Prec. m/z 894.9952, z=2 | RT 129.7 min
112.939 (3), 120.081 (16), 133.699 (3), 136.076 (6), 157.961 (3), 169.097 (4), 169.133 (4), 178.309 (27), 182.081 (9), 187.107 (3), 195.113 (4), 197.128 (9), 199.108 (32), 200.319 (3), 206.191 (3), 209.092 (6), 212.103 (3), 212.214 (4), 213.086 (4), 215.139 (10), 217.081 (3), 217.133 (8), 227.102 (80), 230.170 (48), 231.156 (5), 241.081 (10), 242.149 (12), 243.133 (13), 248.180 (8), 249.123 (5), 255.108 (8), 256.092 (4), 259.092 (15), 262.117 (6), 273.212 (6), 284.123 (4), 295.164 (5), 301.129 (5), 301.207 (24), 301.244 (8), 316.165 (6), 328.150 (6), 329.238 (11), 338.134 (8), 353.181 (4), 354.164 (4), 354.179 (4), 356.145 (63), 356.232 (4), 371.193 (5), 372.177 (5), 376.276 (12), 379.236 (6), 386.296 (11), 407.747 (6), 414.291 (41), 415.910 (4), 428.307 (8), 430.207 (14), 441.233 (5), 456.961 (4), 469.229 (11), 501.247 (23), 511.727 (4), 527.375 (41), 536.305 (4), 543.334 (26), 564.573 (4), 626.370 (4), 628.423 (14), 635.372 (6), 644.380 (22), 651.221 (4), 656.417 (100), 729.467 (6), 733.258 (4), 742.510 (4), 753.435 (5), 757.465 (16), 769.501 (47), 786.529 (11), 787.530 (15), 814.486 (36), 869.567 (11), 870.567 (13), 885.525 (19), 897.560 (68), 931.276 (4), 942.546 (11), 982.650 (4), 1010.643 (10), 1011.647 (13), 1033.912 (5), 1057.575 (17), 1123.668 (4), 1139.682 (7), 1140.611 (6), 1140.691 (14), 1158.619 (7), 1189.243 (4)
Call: (tmt)-ALLELQLEPEELY
Match probability: 0.50
Next best: (tmt)-ALLELQLEPEEIY (prob. 0.50)
Precursor neutral mass: 1787.976 Da
Marked peaks for the first candidate:
182.081 → y1
295.164 → y2
301.207 → b1
414.291 → b2
527.375 → b3
656.417 → b4
769.501 → b5
897.560 → b6
1010.643 → b7
1139.682 → b8
273.212 → a1
386.296 → a2
628.423 → a4
869.567 → a6
982.650 → a7
338.134 → int(EPE-H2O)
353.181 → int(ELQ-H2O)
354.164 → int(EEL-H2O)
356.145 → int(EPE)
371.193 → int(ELQ)
372.177 → int(EEL)
469.229 → int(LEPE)
136.076 → Imm-Y
230.170 → tag ion

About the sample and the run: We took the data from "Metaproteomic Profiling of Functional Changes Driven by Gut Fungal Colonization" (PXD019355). Material from Mus musculus was analysed. Sample conditions: material: jejunal tissue. Protease: trypsin. Spectra from Orbitrap Fusion Lumos, fragmentation method HCD.